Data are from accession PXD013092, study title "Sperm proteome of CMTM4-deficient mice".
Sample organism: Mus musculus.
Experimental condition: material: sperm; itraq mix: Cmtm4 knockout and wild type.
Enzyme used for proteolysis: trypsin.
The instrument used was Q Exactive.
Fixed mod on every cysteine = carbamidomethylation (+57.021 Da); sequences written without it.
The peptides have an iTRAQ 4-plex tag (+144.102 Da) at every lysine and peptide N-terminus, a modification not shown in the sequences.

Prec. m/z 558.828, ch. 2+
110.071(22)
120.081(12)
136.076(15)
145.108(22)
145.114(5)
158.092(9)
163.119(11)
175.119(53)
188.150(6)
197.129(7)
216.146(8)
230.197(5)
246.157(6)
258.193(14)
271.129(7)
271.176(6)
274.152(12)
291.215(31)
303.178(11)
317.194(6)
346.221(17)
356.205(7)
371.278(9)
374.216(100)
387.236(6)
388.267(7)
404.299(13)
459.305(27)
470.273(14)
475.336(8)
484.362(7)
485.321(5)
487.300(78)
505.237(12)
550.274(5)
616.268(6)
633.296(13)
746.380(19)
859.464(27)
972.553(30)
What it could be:
  LLLQNTDR (confident, 98%)
Elemental formula: C45[13C]3H85N14[15N]O15; Intensity explained: 29%; Backbone bonds with an ion: 5 of 7; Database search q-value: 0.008; Protein: Inter-alpha-trypsin inhibitor heavy chain H4 (ITIH4, Q3T052); Residues: 845-852; Protein's organism: Bos taurus; Measured neutral mass: 1115.641 Da; Residues whose order the peaks leave open: N5-D7
Matched peaks:
ion	m/z
y1	175.119
y7	859.464
tag ion	145.108
y6	746.380
b1	258.193
y5	633.296
y4	505.237
b2	371.278
y1-NH3	158.092
b3	484.362
y5-NH3	616.268
a1	230.197